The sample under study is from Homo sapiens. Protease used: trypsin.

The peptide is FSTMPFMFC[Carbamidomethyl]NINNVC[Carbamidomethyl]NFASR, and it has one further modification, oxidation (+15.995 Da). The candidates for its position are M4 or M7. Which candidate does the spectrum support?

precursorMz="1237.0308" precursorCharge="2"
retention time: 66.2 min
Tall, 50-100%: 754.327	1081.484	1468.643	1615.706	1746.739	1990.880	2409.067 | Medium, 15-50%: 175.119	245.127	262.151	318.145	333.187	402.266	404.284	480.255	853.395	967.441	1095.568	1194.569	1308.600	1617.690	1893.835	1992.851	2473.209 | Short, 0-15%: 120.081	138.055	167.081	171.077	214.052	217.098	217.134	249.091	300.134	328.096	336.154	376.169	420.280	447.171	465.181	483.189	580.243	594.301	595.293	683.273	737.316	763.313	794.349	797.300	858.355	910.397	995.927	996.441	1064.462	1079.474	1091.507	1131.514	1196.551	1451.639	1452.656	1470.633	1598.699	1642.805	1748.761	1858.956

The modified residue is M4: FSTM[Oxidation]PFMFC[Carbamidomethyl]NINNVC[Carbamidomethyl]NFASR. It is M4, and not M7, that fits y14 at 1746.739, y15 at 1893.835 and y16 at 1990.880.

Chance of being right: 99%
Peak annotations: 175.12 is y1, 262.15 is y2, 333.19 is y3, 480.26 is y4, 594.30 is y5, 754.33 is y6, 853.40 is y7, 967.44 is y8, 1081.48 is y9, 1194.57 is y10, 1308.60 is y11, 1468.64 is y12, 1615.71 is y13, 1746.74 is y14, 1893.84 is y15, 1990.88 is y16, 995.93 is y16(2+), 336.15 is b3, 483.19 is b4, 580.24 is b5, 858.36 is b7, 245.13 is y2-17, 737.32 is y6-17, 1064.46 is y9-17, 1598.70 is y13-17, 217.10 is b2-18, 318.15 is b3-18, 465.18 is b4-18, 794.35 is b7-64, 249.09 is internal TM[Oxidation], 376.17 is internal PFM, 120.08 is immonium F